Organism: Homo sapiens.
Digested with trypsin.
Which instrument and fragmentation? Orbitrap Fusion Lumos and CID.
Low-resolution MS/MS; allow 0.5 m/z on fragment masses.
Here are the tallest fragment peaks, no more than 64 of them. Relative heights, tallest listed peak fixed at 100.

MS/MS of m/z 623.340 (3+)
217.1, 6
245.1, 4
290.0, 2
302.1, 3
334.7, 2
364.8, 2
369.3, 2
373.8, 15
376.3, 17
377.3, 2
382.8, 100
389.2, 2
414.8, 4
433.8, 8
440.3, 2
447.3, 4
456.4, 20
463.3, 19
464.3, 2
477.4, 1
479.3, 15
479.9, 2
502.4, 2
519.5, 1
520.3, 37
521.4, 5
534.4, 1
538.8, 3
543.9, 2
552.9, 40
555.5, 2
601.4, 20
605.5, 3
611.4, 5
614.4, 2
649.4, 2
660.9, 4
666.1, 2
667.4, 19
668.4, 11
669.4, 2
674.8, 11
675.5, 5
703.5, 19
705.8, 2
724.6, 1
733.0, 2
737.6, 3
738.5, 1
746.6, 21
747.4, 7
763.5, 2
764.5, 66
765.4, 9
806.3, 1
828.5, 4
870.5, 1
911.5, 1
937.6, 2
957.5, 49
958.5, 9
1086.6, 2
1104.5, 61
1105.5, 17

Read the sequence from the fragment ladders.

The precursor m/z of 623.340 at charge 3+ translates to a neutral mass of 1866.998 Da.

We read the y series from the C-terminus, starting from water plus a proton (19.018):
y1 376.3: +357.3 = K(+229.16)
y2 463.3: +87.0 = S
y3 520.3: +57.0 = G
y4 667.4: +147.1 = F
y5 764.5: +97.1 = P
y6 911.5: +147.0 = F
Delta (MH+ - last y): 956.5 = a gap (residues unknown)

Here is the b series, read from the N-terminus and starting from a proton (1.007):
b2 440.3: +439.3 = maybe L/I + P, after taking off the terminal +229.16; order not shown
b3 555.5: +115.2 = D
b5 828.5: +273.0 = maybe C(+57.02) + L/I, or S + W; order not shown
b6 957.5: +129.0 = E
b7 1104.5: +147.0 = F

That gives [gap 439.3]D[gap 273.0]EFPFGSK[TMT6plex]; these steps do not settle the rest.

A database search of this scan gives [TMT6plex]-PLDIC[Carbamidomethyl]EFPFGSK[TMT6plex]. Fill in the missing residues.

439.3 = [TMT6plex]-PL (calculated 439.300)
273.0 = IC[Carbamidomethyl] (calculated 273.115)
Calculated mass 1866.996 Da; observed 1866.998 Da.

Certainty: very high
Annotation: {"y1": 376.3, "y2": 463.3, "y3": 520.3, "y4": 667.4, "y5": 764.5, "y5^2+": 382.8, "y6": 911.5, "y6^2+": 456.4, "b2": 440.3, "b3": 555.5, "b5": 828.5, "b6": 957.5, "b6^2+": 479.3, "b7": 1104.5, "b7^2+": 552.9, "b9^2+": 674.8, "b10^2+": 703.5, "y3-H2O": 502.4, "y4-H2O": 649.4, "y6-H2O^2+": 447.3, "b7-H2O^2+": 543.9, "y1 isotope": 377.3, "y2 isotope": 464.3, "y3 isotope": 521.4, "y5 isotope": 765.4, "b6 isotope": 958.5, "b7 isotope": 1105.5}